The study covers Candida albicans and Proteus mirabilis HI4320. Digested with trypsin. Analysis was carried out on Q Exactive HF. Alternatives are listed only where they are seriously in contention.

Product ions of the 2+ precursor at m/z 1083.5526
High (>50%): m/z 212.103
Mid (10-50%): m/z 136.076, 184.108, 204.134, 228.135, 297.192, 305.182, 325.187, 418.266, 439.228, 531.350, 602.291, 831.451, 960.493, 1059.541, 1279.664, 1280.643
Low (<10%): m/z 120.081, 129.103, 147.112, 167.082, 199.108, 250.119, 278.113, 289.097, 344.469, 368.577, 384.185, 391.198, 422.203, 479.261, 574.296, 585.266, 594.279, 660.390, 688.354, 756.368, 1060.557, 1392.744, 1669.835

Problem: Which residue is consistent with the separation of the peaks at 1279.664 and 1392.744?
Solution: With a residue mass of 113.084, leucine or isoleucine (L/I) matches the gap of 113.080.

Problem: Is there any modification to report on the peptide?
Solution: No.

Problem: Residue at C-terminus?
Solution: It is lysine (K).

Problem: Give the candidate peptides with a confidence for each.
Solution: ATPNINYIGYVEGNELLTGK
How sure: 0.99

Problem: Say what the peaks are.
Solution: y1-H2O+ 129.103; immonium Y 136.076; y1+ 147.112; y2+ 204.134; y3+ 305.182; internal PNI 325.187; b4+ 384.185; internal INY 391.198; y4+ 418.266; internal PNIN 439.228; b5-H2O+ 479.261; y5+ 531.350; b6-NH3+ 594.279; internal PNINY 602.291; y6+ 660.390; y13-NH3++ 688.354; b7-H2O+ 756.368; y8+ 831.451; y9+ 960.493; y12+ 1279.664; y13+ 1392.744; y15+ 1669.835

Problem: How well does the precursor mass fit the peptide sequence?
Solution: Calculation gives m/z 1083.5575, hence an error of -4.5 ppm.